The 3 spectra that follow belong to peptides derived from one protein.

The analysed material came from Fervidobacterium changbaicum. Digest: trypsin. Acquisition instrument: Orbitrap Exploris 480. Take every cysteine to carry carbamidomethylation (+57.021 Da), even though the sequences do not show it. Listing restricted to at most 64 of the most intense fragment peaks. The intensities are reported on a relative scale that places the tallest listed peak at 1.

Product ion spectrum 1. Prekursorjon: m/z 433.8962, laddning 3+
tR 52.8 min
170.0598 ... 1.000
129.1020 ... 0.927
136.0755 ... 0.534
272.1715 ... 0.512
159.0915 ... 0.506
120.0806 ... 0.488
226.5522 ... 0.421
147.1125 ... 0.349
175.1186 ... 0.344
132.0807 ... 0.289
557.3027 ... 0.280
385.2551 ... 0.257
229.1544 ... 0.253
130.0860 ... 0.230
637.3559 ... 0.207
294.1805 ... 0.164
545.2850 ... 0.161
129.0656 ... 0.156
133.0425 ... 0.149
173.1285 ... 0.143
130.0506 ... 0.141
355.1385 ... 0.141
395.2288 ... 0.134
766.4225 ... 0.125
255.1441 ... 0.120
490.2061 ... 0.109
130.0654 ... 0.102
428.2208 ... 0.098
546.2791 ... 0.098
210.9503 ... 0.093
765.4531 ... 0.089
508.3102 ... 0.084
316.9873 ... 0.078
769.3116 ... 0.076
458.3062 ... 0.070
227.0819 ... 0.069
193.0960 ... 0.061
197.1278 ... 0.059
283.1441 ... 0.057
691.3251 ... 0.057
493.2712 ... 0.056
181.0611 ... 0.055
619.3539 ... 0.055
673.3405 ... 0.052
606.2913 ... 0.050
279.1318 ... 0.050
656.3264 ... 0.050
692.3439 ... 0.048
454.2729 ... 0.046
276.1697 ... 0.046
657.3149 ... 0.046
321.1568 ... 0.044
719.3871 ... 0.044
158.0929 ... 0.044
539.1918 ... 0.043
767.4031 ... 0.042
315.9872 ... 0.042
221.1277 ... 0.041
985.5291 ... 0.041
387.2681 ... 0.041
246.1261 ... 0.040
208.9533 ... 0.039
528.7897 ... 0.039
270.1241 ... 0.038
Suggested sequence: WGAGYKEITFK (99%)
Peak assignments:
120.0806  Imm-F
129.1020  y(1)-H2O+
130.0860  y(1)-NH3+
136.0755  Imm-Y
147.1125  y(1)+
159.0915  Imm-W
276.1697  y(2)-H2O+
294.1805  y(2)+
395.2288  y(3)+
428.2208  parent-NH3+++
493.2712  y(8)++
508.3102  y(4)+
528.7897  y(9)++
557.3027  y(10)++
637.3559  y(5)+
765.4531  y(6)+
985.5291  y(8)+

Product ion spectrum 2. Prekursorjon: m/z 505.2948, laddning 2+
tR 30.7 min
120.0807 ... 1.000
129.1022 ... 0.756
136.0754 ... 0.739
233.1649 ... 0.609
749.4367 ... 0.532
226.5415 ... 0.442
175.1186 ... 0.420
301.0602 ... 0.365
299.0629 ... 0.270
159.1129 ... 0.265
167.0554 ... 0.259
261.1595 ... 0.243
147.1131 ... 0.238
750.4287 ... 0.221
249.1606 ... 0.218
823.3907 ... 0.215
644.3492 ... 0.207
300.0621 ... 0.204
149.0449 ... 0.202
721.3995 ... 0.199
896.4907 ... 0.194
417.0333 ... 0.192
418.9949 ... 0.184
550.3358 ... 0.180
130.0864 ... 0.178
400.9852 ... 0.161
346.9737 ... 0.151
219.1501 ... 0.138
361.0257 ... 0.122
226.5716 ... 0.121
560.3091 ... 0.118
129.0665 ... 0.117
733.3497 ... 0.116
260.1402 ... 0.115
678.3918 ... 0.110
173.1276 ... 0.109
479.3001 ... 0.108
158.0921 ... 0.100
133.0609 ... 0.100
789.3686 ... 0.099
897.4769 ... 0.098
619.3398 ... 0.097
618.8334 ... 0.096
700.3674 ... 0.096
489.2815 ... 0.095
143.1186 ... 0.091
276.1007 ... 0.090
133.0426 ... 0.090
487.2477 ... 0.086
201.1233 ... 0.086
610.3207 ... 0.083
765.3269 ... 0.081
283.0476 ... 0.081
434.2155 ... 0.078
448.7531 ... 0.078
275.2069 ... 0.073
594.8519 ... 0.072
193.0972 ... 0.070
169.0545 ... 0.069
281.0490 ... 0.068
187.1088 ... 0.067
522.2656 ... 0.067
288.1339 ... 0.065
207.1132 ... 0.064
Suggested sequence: LFAQAGFKK (99%)
Peak assignments:
120.0807  Imm-F
129.1022  y(1)-H2O+
130.0864  y(1)-NH3+
147.1131  y(1)+
233.1649  a(2)+
261.1595  b(2)+
275.2069  y(2)+
448.7531  y(8)++
479.3001  y(4)+
550.3358  y(5)+
678.3918  y(6)+
749.4367  y(7)+
896.4907  y(8)+

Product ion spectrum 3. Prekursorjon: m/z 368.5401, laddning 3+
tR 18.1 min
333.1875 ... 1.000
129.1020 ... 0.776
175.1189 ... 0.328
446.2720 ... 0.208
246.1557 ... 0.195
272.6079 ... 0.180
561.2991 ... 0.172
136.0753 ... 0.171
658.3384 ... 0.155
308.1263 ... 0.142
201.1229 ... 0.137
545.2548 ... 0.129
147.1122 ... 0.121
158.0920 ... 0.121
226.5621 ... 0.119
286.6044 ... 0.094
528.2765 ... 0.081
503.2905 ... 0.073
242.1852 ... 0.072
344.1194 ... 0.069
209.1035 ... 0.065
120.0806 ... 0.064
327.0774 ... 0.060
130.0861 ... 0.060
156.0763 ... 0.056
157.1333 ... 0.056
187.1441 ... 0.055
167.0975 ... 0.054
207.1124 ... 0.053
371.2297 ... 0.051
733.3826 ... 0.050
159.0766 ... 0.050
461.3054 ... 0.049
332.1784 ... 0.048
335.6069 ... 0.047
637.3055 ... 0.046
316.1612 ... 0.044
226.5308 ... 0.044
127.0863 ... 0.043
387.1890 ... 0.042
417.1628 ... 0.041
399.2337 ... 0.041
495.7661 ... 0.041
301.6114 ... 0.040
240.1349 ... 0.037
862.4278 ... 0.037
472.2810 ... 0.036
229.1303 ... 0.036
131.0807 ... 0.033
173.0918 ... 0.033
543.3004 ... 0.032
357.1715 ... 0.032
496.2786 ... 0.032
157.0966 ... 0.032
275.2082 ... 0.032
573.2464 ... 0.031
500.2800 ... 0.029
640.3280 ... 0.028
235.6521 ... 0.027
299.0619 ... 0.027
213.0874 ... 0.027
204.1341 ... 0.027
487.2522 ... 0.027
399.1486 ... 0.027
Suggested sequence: IKETADISAR (99%)
Peak assignments:
131.0807  internal SA-CO
158.0920  y(1)-NH3+
159.0766  internal SA
167.0975  y(3)++
173.0918  internal TA
175.1189  y(1)+
201.1229  internal IS
229.1303  y(2)-NH3+
242.1852  b(2)+
246.1557  y(2)+
316.1612  y(3)-NH3+
333.1875  y(3)+
371.2297  b(3)+
387.1890  internal ADIS
417.1628  internal ETAD
446.2720  y(4)+
472.2810  b(4)+
487.2522  y(9)-NH3++
495.7661  y(9)++
561.2991  y(5)+
640.3280  b(6)-H2O+
658.3384  b(6)+
733.3826  y(7)+
862.4278  y(8)+

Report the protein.
ABC transporter substrate-binding protein (CBS1_02595, A0ABX5QQR4).

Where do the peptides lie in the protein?
WGAGYKEITFK (77-87), LFAQAGFKK (337-345), IKETADISAR (455-464).

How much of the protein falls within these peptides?
Sequence coverage is 6% (30 of 529 residues).